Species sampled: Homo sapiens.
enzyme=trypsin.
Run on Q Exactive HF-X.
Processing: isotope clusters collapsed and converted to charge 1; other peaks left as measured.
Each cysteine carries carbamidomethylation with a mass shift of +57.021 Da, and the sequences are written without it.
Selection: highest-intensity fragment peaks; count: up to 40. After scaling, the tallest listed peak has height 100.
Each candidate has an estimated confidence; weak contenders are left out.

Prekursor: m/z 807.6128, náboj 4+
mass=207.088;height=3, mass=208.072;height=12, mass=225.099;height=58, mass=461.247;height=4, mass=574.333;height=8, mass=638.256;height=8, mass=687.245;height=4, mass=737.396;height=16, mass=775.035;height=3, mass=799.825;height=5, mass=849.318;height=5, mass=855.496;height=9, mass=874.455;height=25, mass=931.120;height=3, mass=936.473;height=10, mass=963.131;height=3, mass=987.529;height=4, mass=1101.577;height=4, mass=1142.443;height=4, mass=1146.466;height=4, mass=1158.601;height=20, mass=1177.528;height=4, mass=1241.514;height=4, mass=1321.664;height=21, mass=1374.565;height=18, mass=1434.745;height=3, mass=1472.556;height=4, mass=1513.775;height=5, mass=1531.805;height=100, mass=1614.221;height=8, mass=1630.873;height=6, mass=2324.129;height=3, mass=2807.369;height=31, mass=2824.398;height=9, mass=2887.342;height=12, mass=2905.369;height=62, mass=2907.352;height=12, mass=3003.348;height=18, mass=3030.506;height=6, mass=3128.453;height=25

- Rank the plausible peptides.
    SHPGQGRS(+79.97)GES(+79.97)VEEVPLYGNLHYLQTGR	0.99

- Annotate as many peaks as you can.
  m/z 207.088: b2-H2O
m/z 225.099: b2
m/z 461.247: y4
m/z 574.333: y5
m/z 737.396: y6
m/z 874.455: y7
m/z 936.473: y16-NH3^2
m/z 987.529: y8
m/z 1101.577: y9
m/z 1142.443: b11-H3PO4
m/z 1158.601: y10
m/z 1241.514: b12-H3PO4
m/z 1321.664: y11
m/z 1434.745: y12
m/z 1531.805: y13
m/z 1614.221: precursor^2
m/z 1630.873: y14
m/z 2905.369: y26-H3PO4
m/z 3003.348: y26

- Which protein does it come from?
  Signaling threshold-regulating transmembrane adapter 1 (SIT1, Q9Y3P8), residues 73 to 100.